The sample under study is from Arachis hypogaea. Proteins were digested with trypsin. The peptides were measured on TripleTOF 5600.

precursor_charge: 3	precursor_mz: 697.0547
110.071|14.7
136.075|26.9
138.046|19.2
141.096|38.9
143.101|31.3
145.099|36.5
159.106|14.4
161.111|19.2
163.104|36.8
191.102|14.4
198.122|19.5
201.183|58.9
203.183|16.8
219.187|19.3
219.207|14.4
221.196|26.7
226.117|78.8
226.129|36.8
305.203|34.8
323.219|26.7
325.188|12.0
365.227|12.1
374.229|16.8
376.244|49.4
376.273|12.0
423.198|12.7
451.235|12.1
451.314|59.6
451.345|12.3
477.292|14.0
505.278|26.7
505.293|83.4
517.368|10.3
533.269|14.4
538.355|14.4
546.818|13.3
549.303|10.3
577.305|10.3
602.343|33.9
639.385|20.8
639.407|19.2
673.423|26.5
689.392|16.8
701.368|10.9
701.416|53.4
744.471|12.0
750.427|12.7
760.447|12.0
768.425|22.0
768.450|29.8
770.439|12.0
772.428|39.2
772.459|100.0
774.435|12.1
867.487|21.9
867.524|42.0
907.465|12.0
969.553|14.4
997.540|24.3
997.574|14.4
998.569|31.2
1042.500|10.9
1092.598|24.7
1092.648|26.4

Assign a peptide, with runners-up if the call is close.
(itraq8)-AEPVAPQPQVETSK(itraq8), probability 99%

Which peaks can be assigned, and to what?
325.19 -> internal PQV, 376.24 -> b(1), 451.24 -> internal PQPQ, 451.31 -> y(1), 477.29 -> a(2), 505.29 -> b(2), 538.36 -> y(2), 546.82 -> y(7)^2+, 602.34 -> b(3), 639.41 -> y(3), 673.42 -> a(4), 701.42 -> b(4), 750.43 -> y(4)-H2O, 768.45 -> y(4), 772.46 -> b(5), 867.52 -> y(5), 997.57 -> b(7), 1092.65 -> y(7)

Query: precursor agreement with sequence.
The m/z should be 697.0632 in theory, so the error is -12.1 ppm.

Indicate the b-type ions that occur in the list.
b1, b2, b3, b4, b5 and b7.

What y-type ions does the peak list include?
y1, y2, y3, y4, y5 and y7.